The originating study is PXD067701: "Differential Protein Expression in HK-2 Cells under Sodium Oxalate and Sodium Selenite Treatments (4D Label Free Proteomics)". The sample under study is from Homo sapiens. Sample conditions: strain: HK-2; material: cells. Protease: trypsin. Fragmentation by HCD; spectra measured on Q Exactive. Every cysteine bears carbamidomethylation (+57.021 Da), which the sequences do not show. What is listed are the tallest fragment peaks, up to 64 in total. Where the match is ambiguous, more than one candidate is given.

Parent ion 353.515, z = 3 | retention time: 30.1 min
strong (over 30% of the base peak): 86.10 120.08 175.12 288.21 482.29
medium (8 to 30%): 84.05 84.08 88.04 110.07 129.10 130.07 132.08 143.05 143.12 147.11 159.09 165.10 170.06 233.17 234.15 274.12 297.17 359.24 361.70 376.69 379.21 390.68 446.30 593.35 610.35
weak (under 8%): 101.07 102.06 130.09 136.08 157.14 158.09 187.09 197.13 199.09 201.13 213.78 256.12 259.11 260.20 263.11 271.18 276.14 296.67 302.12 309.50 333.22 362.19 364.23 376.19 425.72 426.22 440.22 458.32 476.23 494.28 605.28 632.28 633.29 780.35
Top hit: DWFQGHLR - near certain, 99%
Calculated monoisotopic mass: 1057.5094 Da; Explained intensity: 53%; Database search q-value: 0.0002; Source protein: Myogenesis-regulating glycosidase (MYORG, Q6NSJ0); Protein positions: 442-449; Protein's organism: Homo sapiens; Neutral mass: 1057.523 Da
Assigned peaks: 175.12: y1, 288.21: y2, 482.29: y4, 610.35: y5, 379.21: y6++, 302.12: b2, 271.18: y2-NH3, 297.17: y5-NH3++, 88.04: a1, 274.12: a2, 276.14: internal FQ, 84.05: imm. Q-NH3, 86.10: imm. L/I, 101.07: imm. Q, 110.07: imm. H, 120.08: imm. F, 159.09: imm. W